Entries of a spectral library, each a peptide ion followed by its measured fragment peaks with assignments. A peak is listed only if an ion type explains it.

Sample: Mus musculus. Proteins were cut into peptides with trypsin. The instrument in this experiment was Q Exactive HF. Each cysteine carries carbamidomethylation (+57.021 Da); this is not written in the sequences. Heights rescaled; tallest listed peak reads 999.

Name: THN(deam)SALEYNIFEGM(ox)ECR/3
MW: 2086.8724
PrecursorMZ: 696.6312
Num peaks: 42
102.055 113 imm(E)
110.071 100 imm(H)
120.080 609 imm(F)
136.076 980 imm(Y)
158.092 45 y1-17
175.119 155 y1
239.113 330 b2
243.132 44 int(LE)
249.122 108 int(FE-28)
277.117 84 int(FE)
278.113 273 int(YN)
318.122 94 y2-17
335.148 268 y2
354.138 51 b3
441.173 50 b4
464.190 119 y3
494.197 90 b5-18
512.207 150 b5
597.297 53 a6
604.251 609 y5-64
607.282 95 b6-18
611.228 52 y4
625.290 293 b6
668.240 533 y5
733.290 526 y6-64
736.321 135 b7-18
754.336 836 b7
779.269 62 y6-18
797.288 508 y6
880.358 999 y7-64
899.385 43 b8-18
917.400 359 b8
944.359 839 y7
993.438 149 y8-64
1003.445 66 a9
1013.432 49 b9-18
1014.422 52 b9-17
1031.440 861 b9
1057.446 93 y8
1107.483 63 y9-64
1144.523 288 b10
1171.474 43 y9
ID confidence: secure

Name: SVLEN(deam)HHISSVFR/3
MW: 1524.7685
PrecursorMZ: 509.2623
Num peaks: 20
110.072 365 imm(H)
120.081 203 imm(F)
158.093 94 y1-17
159.113 999 a2
175.119 257 y1
187.107 800 b2
223.156 69 int(HI-28)
251.151 50 int(HI)
275.126 46 int(HH)
305.161 63 y2-17
382.134 40 int(EN(deam)H)
595.320 320 y5
613.801 47 y10^2
708.403 365 y6
845.463 558 y7
982.510 324 y8
1079.543 80 y9-18
1208.578 159 y10-18
1321.660 251 y11-18
1339.679 300 y11
ID confidence: probable